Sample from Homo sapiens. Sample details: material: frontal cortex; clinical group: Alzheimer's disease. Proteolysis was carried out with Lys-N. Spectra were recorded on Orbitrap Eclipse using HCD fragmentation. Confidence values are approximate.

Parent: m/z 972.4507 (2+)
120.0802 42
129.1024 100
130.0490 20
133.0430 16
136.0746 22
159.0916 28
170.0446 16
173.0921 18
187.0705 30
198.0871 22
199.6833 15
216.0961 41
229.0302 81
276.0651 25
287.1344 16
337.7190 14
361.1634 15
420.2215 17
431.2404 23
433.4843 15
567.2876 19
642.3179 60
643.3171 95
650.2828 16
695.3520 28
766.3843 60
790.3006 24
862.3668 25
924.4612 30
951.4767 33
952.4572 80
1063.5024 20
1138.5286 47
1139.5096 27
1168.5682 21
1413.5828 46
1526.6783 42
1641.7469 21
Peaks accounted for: 420.2215 -> b_3 +KYQ; 567.2876 -> b_4 +F; 695.3520 -> b_5 +Q; 766.3843 -> b_6 +A; 952.4572 -> b_7 +W; 1138.5286 -> b_9 +GE; 1413.5828 -> b_11 +C(+57.02)D; 1526.6783 -> b_12 +L; 862.3668 -> b_14-H2O++; 287.1344 -> internal NTA; 120.0802 -> imm. F; 133.0430 -> imm. C(cam); 136.0746 -> imm. Y; 159.0916 -> imm. W
Likeliest peptide: KYQFQAWGEC(+57.02)DLNTAL
Conf.: confident
Molecular formula: C87H126N22O27S
Calculated monoisotopic mass: 1942.8883 Da
Mass error: -0.8 ppm
Matched intensity: 38%
Cleavages seen: 8 of 15
From protein: Pleiotrophin (PTN, P21246)
Location: 100-115
Protein's organism: Homo sapiens
Measured neutral mass: 1942.887 Da